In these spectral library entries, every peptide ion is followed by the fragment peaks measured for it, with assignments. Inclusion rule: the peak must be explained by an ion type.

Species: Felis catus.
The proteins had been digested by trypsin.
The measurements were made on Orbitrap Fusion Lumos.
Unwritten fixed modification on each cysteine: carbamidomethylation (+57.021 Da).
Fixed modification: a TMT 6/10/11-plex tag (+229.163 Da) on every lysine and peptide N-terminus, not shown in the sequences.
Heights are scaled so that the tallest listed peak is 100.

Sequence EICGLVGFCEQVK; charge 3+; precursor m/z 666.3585
MZ:120.081 | h:37 | id:immonium F
MZ:133.043 | h:15 | id:immonium C(cam)
MZ:230.170 | h:35 | id:cleaved tag
MZ:262.085 | h:7 | id:int CE-28
MZ:290.080 | h:11 | id:int CE
MZ:376.276 | h:100 | id:y1
MZ:418.141 | h:13 | id:int CEQ
MZ:472.299 | h:11 | id:b2
MZ:475.345 | h:50 | id:y2
MZ:586.378 | h:16 | id:y3-17
MZ:603.403 | h:25 | id:y3
MZ:632.331 | h:14 | id:b3
MZ:689.350 | h:61 | id:b4
MZ:714.437 | h:8 | id:y4-18
MZ:715.420 | h:6 | id:y4-17
MZ:732.446 | h:34 | id:y4
MZ:774.440 | h:16 | id:a5
MZ:802.433 | h:96 | id:b5
MZ:892.474 | h:26 | id:y5
MZ:901.502 | h:44 | id:b6
MZ:958.522 | h:56 | id:b7
MZ:1077.595 | h:8 | id:a8
MZ:1096.566 | h:16 | id:y7
MZ:1105.591 | h:10 | id:b8
MZ:1265.617 | h:7 | id:b9
Certainty: 0.98

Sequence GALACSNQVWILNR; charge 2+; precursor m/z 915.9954
MZ:159.091 | h:27 | id:immonium W
MZ:175.119 | h:50 | id:y1
MZ:230.170 | h:100 | id:cleaved tag
MZ:287.191 | h:24 | id:b1
MZ:330.233 | h:34 | id:a2
MZ:358.229 | h:73 | id:b2
MZ:402.246 | h:20 | id:y3
MZ:443.318 | h:17 | id:a3
MZ:471.313 | h:39 | id:b3
MZ:542.349 | h:42 | id:b4
MZ:903.457 | h:46 | id:b7
MZ:907.481 | h:38 | id:precursor-17(2+)
MZ:1031.510 | h:44 | id:b8
MZ:1130.583 | h:64 | id:b9
MZ:1289.635 | h:24 | id:y10
MZ:1316.671 | h:33 | id:b10
MZ:1360.679 | h:49 | id:y11
Certainty: 0.99

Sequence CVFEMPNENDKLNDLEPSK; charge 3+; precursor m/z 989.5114
MZ:230.170 | h:69 | id:cleaved tag
MZ:362.206 | h:15 | id:a1
MZ:376.275 | h:21 | id:y1
MZ:390.201 | h:34 | id:b1
MZ:489.270 | h:16 | id:b2
MZ:560.361 | h:100 | id:y3
MZ:636.337 | h:21 | id:b3
MZ:751.454 | h:37 | id:y9(2+)
MZ:765.380 | h:67 | id:b4
MZ:802.489 | h:30 | id:y5
MZ:896.419 | h:39 | id:b5
MZ:917.508 | h:12 | id:y6
MZ:983.511 | h:13 | id:precursor-18(3+)
MZ:1036.061 | h:31 | id:y14(2+)
MZ:1083.028 | h:22 | id:b14(2+)
MZ:1204.093 | h:18 | id:b16(2+)
MZ:1239.629 | h:17 | id:y17(2+)
MZ:1465.621 | h:18 | id:b10
Certainty: 0.99

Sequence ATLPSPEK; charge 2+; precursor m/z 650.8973
MZ:230.170 | h:100 | id:cleaved tag
MZ:273.213 | h:27 | id:a1
MZ:301.208 | h:29 | id:b1
MZ:376.276 | h:37 | id:y1
MZ:402.256 | h:58 | id:b2
MZ:487.344 | h:25 | id:a3
MZ:497.328 | h:10 | id:b3-18
MZ:515.340 | h:53 | id:b3
MZ:602.373 | h:59 | id:y3
MZ:641.892 | h:18 | id:precursor-18(2+)
MZ:689.406 | h:25 | id:y4
MZ:786.458 | h:98 | id:y5
MZ:899.540 | h:24 | id:y6
MZ:925.526 | h:14 | id:b7
MZ:1000.586 | h:26 | id:y7
Certainty: 0.99